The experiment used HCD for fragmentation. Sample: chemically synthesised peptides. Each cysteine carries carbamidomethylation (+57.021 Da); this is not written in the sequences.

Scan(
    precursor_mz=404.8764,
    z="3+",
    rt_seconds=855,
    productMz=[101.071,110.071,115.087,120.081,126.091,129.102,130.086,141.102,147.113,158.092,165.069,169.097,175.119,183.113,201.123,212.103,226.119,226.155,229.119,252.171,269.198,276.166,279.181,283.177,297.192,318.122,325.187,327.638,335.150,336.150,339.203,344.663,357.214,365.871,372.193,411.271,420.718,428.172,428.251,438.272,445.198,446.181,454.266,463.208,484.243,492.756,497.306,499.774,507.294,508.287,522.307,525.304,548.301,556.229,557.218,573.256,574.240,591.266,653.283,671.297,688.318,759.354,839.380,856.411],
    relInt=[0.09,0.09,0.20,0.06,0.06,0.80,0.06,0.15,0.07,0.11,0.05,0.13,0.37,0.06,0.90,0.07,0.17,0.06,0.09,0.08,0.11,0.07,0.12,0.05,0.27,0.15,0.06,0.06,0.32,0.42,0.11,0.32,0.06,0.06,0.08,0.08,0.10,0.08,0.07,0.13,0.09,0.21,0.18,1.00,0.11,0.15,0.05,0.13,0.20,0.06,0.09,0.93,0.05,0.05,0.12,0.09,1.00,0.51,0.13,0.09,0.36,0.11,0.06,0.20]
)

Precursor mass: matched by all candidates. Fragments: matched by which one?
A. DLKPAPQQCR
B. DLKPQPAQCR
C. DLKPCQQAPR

A

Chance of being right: 99%
Explained peaks: 101.071 [imm Q], 141.102 [int PA-CO], 158.092 [y1-NH3], 169.097 [int PA], 175.119 [y1], 201.123 [a2], 226.119 [int PQ], 226.155 [int KP], 229.119 [b2], 297.192 [int KPA], 318.122 [y2-NH3], 335.150 [y2], 336.150 [y5-NH3++], 339.203 [b3-H2O], 344.663 [y5++], 357.214 [b3], 445.198 [y3-H2O], 446.181 [y3-NH3], 454.266 [b4], 463.208 [y3], 484.243 [y8-NH3++], 492.756 [y8++], 497.306 [a5], 507.294 [b5-H2O], 525.304 [b5], 573.256 [y4-H2O], 574.240 [y4-NH3], 591.266 [y4], 671.297 [y5-NH3], 688.318 [y5], 759.354 [y6], 839.380 [y7-NH3], 856.411 [y7]